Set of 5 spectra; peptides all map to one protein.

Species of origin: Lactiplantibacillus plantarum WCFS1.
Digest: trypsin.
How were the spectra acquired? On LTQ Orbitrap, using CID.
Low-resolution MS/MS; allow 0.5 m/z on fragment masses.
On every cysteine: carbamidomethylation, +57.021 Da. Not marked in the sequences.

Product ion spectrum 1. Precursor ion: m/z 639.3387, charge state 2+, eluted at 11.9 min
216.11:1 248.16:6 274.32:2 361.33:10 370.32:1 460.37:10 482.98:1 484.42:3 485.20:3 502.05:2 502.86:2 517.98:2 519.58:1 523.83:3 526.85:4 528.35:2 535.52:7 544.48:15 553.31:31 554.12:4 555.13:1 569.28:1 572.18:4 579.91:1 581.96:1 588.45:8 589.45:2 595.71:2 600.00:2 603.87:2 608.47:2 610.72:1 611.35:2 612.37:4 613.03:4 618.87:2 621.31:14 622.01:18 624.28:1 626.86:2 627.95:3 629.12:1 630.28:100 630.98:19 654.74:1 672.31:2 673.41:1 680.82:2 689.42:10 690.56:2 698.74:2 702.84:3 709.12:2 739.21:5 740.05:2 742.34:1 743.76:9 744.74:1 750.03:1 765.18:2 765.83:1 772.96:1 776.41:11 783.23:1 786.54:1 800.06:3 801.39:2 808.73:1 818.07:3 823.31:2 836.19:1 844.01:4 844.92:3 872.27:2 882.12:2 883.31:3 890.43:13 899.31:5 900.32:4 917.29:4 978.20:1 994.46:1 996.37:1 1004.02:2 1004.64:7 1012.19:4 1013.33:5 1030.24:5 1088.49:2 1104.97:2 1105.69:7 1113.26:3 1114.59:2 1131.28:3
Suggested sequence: TATNNSTQVLTK - 99%
Annotation: {"y2": 248.16, "y3": 361.33, "y4": 460.37, "b5-H2O": 484.42, "b5-NH3": 485.20, "y10-H2O++": 544.48, "y10++": 553.31, "b6-NH3": 572.18, "y5": 588.45, "y5 isotope": 589.45, "prec-H2O++": 630.28, "y6": 689.42, "y6 isotope": 690.56, "y7": 776.41, "b8-NH3": 801.39, "y8": 890.43, "b9-H2O": 899.31, "b9": 917.29, "y9": 1004.64, "y10": 1105.69}

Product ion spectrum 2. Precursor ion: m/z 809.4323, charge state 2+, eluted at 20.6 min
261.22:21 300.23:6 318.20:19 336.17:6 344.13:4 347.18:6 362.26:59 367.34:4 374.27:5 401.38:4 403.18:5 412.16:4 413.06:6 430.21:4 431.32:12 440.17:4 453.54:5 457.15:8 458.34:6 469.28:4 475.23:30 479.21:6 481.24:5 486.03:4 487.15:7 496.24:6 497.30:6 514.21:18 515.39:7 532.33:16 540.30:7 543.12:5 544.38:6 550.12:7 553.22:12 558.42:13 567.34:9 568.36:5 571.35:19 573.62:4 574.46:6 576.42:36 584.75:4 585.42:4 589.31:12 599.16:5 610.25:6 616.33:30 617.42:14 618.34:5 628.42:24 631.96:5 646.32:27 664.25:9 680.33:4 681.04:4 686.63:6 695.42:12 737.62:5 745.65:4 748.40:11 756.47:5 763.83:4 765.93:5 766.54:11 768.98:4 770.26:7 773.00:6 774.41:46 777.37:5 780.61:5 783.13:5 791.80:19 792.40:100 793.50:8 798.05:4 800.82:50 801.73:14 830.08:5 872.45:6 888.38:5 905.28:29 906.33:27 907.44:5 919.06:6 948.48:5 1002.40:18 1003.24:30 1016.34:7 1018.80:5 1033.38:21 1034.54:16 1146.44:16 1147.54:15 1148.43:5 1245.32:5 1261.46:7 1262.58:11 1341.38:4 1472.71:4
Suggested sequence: GSLVDIKSSDNQLNK - 99%
Annotation: {"y2": 261.22, "y3": 374.27, "b6-H2O": 567.34, "b6": 585.42, "y5-NH3": 599.16, "y5": 616.33, "y5 isotope": 617.42, "b7-H2O": 695.42, "prec-H2O++": 800.82, "y8-NH3": 888.38, "y8": 905.28, "b10": 1002.40, "y9-NH3": 1016.34, "y9": 1033.38, "y9 isotope": 1034.54, "y10": 1146.44, "y11": 1261.46}

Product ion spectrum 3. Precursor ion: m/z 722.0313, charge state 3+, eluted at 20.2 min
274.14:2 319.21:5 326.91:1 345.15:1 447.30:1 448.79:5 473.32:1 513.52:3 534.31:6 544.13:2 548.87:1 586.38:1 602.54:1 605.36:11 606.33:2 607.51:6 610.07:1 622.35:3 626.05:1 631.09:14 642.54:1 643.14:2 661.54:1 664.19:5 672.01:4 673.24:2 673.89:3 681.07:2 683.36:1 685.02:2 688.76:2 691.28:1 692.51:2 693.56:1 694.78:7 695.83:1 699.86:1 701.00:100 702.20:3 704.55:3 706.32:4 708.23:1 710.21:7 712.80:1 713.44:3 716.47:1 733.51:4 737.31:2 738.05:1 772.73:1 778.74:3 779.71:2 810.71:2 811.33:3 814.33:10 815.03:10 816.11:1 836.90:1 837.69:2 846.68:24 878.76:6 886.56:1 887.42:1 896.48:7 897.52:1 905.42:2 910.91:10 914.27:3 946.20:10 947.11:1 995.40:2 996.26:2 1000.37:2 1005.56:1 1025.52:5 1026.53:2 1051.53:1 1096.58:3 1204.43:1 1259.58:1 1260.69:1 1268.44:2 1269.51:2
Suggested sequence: SSVAKAM(ox)LTYAEYQASKGSR - 99%
Annotation: {"b3": 274.14, "y3": 319.21, "y5": 534.31, "y6": 605.36, "y6 isotope": 606.33, "y17+++": 631.09, "y12++": 681.07, "y7": 733.51, "y13++": 737.31, "y15++": 846.68, "y8": 896.48, "y8 isotope": 897.52, "b9": 905.42, "y16++": 910.91, "y17++": 946.20, "y9": 1025.52, "y9 isotope": 1026.53, "y10": 1096.58}

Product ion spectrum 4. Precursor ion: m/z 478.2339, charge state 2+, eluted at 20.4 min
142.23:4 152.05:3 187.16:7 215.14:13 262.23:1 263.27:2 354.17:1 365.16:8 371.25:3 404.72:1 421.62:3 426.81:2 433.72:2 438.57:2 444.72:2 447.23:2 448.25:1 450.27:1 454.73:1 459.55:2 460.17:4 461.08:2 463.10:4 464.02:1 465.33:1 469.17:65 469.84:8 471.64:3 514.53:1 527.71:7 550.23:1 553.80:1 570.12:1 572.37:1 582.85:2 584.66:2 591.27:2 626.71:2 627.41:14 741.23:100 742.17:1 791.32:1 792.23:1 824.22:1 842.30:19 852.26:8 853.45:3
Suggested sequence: LTNFDSMK - 98%
Annotation: {"a2": 187.16, "b2": 215.14, "y3": 365.16, "y6++": 371.25, "y7++": 421.62, "y4-NH3": 463.10, "y4-NH3 isotope": 464.02, "prec-H2O++": 469.17, "b5": 591.27, "y5": 627.41, "y6": 741.23, "y6 isotope": 742.17, "y7": 842.30}

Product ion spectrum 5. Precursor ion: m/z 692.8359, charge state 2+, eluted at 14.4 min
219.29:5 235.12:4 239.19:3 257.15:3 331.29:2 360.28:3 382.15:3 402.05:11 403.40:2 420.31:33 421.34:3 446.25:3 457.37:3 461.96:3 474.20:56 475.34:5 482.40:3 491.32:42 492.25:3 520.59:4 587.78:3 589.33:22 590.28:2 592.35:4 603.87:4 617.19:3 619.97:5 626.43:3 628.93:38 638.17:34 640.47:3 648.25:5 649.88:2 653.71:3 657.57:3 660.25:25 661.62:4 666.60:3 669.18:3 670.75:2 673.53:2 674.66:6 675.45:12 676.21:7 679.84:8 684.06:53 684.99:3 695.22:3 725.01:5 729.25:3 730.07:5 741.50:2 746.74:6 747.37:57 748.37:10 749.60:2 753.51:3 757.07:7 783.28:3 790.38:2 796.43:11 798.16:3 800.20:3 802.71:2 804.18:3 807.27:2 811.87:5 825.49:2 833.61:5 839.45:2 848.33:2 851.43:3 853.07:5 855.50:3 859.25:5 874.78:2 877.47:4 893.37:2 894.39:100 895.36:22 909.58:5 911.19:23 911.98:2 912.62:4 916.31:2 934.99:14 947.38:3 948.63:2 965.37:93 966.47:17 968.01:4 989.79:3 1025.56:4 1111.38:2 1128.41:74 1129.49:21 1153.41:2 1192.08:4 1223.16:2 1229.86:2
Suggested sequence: AGKYAFSADNQGR - 99%
Annotation: {"b3-H2O": 239.19, "b3": 257.15, "y3": 360.28, "b4-H2O": 402.05, "b4": 420.31, "b4 isotope": 421.34, "y4": 474.20, "y4 isotope": 475.34, "b5": 491.32, "b5 isotope": 492.25, "y5": 589.33, "y5 isotope": 590.28, "y11++": 628.93, "b6": 638.17, "y6": 660.25, "prec-H2O++": 684.06, "y7-H2O": 729.25, "y7": 747.37, "y7 isotope": 748.37, "b8": 796.43, "b9-H2O": 893.37, "y8": 894.39, "y8 isotope": 895.36, "b9": 911.19, "y9-H2O": 947.38, "y9": 965.37, "y9 isotope": 966.47, "b10": 1025.56, "y10": 1128.41, "y10 isotope": 1129.49, "b11": 1153.41}

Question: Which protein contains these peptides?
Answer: Prophage P1 protein 2, mitogenic factor, cell surface lipoprotein (lp_0625, F9UL89).

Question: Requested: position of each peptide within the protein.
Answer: TATNNSTQVLTK (65-76), LTNFDSMK (101-108), AGKYAFSADNQGR (109-121), SSVAKAMLTYAEYQASKGSR (122-141), GSLVDIKSSDNQLNK (251-265).

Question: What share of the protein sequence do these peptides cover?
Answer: 18% coverage, from 68 of 387 residues.